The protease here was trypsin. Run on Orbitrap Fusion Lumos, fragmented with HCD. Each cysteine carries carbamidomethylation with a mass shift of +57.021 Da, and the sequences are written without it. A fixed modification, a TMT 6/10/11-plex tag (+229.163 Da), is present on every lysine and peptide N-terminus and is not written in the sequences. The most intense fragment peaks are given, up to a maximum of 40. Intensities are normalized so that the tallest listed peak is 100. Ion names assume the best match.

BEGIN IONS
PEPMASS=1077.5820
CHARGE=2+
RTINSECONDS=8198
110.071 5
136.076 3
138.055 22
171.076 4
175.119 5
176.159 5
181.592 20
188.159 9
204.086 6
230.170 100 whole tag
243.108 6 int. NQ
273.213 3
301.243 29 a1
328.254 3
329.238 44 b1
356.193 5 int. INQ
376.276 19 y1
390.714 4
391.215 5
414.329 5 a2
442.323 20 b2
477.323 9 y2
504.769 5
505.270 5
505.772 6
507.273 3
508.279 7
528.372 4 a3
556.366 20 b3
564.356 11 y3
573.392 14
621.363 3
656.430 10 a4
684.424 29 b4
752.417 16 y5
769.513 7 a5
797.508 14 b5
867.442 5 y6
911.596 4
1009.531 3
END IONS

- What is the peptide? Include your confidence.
  VINQILTEM(ox)DGMSTK
Est. probability: 0.99

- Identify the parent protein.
  Transitional endoplasmic reticulum ATPase (VCP, P03974), residues 600 to 614 (not unique: other genes encoding it, 15).

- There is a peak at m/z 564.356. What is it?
  The ion y3 gives the peak at m/z 564.356; it corresponds to the last 3 residues (STK), charge 1+.

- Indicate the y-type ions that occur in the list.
  y1, y2, y3, y5 and y6.

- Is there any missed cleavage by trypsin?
  The peptide contains none.